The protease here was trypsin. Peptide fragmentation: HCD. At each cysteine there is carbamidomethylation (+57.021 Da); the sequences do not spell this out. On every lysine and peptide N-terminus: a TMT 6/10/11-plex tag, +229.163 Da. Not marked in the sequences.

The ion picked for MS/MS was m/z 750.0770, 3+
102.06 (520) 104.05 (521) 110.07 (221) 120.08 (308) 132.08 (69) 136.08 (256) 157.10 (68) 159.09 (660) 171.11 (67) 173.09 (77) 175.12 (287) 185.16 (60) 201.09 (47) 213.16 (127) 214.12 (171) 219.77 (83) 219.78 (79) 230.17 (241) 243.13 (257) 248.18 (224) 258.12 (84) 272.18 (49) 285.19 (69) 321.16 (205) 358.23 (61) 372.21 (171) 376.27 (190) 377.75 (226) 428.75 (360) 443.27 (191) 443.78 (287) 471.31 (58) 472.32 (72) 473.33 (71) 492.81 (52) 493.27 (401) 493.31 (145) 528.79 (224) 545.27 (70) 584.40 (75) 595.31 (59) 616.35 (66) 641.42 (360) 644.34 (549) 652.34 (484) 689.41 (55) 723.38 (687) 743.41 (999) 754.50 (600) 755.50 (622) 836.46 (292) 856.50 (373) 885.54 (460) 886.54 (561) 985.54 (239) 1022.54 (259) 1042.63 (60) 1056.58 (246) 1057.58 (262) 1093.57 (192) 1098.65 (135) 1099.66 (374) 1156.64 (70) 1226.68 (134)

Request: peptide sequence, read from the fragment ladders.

The neutral mass is 2247.209 Da for the 3+ precursor at m/z 750.0770.

With water plus a proton (19.018) as the starting point, the y ladder from the C-terminus reads:
y1 175.12: +156.10 = R
y ion 595.31: +420.19 = a gap, left open
y ion 652.34: +57.03 = G
y ion 723.38: +71.04 = A
y ion 836.46: +113.08 = L/I
y ion 1022.54: +186.08 = W
y ion 1093.57: +71.03 = A
From the final y ion to the full peptide (MH+): 1154.65 = a gap, left open

From the N-terminus, the b series, with one proton (1.007) as its origin:
b ion 545.27: +544.26 = a gap, left open
b ion 644.34: +99.07 = V
b ion 743.41: +99.07 = V
b ion 856.50: +113.09 = L/I
b ion 985.54: +129.04 = E
b ion 1056.58: +71.04 = A
b ion 1226.68: +170.10 = possibly A + V, or G + L/I (order not shown)

Across the two ladders, b 1056.58 to the complement of y 1093.57: 99.07 = V

These singly charged ions give only part of the sequence: [544.26 Da]VVLEAVAWLAG[420.19 Da]R. Mass does not tell L from I, so L stands for either.

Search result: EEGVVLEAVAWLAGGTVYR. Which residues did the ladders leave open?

544.26 = [+229.1629]-EEG (calculated 544.270)
420.19 = GTVY (calculated 420.201)
The whole peptide comes to 2247.210 Da, against 2247.209 measured.

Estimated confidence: 0.99
Peaks accounted for:
m/z 175.12: y_1+
m/z 595.31: y_5+
m/z 652.34: y_6+
m/z 723.38: y_7+
m/z 836.46: y_8+
m/z 1022.54: y_9+
m/z 1093.57: y_10+
m/z 545.27: b_3+
m/z 644.34: b_4+
m/z 743.41: b_5+
m/z 856.50: b_6+
m/z 985.54: b_7+
m/z 1056.58: b_8+
m/z 1226.68: b_10+
m/z 321.16: y_2-NH3+
m/z 616.35: a_4+
m/z 102.06: E immonium
m/z 136.08: Y immonium
m/z 159.09: W immonium
m/z 230.17: tag ion
m/z 1057.58: b_8+ isotope